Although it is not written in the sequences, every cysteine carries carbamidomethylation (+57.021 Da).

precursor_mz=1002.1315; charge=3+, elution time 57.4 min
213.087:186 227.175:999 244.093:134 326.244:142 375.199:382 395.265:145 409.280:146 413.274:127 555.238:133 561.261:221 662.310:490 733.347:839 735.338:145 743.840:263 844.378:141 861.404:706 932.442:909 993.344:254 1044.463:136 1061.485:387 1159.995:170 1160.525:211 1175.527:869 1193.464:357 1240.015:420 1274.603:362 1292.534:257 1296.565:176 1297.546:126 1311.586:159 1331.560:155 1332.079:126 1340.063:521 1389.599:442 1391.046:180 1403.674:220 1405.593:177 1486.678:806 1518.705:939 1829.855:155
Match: LLVSLCCASRNEDPDVNEAQATADAER - very strong
Monoisotopic mass: 3003.3662 Da
Precursor mass error: +2.1 ppm
Cleavages seen: 17 of 26
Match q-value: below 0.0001
Species: Nasonia vitripennis
Measured neutral mass: 3003.373 Da
Order taken from the database: C7-A8, S9-E12, P14-D15, A23-D24, A25-R27
Peak annotations:
ion	m/z
int. DP	213.087
b2	227.175
int. NE	244.093
b3	326.244
y3	375.199
b4-H2O	395.265
b4	413.274
int. PDVNE	555.238
y5	561.261
y6	662.310
y7	733.347
y14(2+)	743.840
y8-NH3	844.378
y8	861.404
y9	932.442
y19(2+)	1044.463
y10	1061.485
y21(2+)	1159.995
y11	1175.527
y22(2+)	1240.015
y12	1274.603
y23(2+)	1296.565
y24-NH3(2+)	1331.560
y24(2+)	1340.063
b12	1403.674
y14	1486.678
b13	1518.705
b16	1829.855

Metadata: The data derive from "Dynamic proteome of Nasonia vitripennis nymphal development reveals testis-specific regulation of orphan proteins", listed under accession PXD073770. In terms of species, the sample is from Nasonia vitripennis. The protein sample was treated with trypsin for digestion. The mass spectrometer used for acquisition was Q Exactive HF.